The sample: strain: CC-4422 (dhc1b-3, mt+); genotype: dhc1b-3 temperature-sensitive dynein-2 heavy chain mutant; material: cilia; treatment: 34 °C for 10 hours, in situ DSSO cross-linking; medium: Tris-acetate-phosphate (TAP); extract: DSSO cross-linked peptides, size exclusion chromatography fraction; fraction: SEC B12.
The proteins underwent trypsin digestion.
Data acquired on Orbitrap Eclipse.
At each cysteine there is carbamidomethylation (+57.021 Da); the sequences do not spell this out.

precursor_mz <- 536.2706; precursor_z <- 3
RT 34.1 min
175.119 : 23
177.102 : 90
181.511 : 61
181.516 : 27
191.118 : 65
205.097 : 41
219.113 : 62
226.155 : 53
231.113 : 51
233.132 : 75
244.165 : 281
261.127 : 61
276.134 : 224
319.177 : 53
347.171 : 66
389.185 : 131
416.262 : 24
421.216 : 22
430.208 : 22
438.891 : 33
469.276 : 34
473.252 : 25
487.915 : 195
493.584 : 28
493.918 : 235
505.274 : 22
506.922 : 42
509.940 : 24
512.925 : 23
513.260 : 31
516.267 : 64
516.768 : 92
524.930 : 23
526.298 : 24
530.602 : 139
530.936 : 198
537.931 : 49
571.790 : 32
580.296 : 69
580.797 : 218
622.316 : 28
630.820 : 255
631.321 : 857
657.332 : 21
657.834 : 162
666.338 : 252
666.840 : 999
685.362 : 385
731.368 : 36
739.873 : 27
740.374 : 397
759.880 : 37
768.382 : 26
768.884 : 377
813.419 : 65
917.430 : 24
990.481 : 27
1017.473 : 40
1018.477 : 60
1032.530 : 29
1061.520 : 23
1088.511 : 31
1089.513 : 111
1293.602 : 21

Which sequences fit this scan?
1. AGFATQSDRFGPGAPK, probability 99%

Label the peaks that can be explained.
244.165 is y2 | 469.276 is y5 | 526.298 is y6 | 516.267 is y10++ | 580.296 is y11++ | 630.820 is y12++ | 666.338 is y13++ | 739.873 is y14++ | 493.584 is y14+++ | 768.382 is y15++ | 276.134 is b3 | 347.171 is b4 | 226.155 is y2-H2O | 657.332 is y13-H2O++ | 430.208 is b5-H2O | 319.177 is a4